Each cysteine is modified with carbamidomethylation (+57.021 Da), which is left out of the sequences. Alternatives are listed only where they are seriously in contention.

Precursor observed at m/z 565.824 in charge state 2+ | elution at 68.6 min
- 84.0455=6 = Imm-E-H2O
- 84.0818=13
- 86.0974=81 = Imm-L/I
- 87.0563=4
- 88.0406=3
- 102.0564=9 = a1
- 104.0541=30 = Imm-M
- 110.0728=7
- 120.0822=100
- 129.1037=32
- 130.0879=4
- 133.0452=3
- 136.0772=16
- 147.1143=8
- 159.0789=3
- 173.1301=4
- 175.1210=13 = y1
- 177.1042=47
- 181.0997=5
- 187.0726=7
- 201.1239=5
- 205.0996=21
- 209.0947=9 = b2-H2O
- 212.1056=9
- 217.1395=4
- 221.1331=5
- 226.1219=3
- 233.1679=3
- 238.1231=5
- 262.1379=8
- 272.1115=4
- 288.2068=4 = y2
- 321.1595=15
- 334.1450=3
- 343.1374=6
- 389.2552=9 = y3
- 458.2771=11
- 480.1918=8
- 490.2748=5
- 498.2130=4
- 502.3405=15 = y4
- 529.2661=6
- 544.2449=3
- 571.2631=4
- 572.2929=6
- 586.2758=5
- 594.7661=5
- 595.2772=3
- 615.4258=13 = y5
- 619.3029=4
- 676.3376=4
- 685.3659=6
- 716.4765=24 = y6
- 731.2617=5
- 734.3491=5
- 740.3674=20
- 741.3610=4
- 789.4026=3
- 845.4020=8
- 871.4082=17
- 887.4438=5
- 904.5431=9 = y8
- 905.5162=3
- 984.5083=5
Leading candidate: EPGMTLLTIR - very high, 99%
Mods: none; Theoretical neutral mass: 1129.6165 Da; Bond coverage: 7 of 9; Species: Homo sapiens; Precursor neutral mass: 1129.633 Da

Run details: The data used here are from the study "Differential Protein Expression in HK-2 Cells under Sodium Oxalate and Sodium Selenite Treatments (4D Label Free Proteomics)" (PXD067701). organism=Homo sapiens. Conditions of this sample: strain: HK-2; material: cells. Proteins were digested with trypsin. The instrument was Q Exactive, and the fragmentation method was HCD.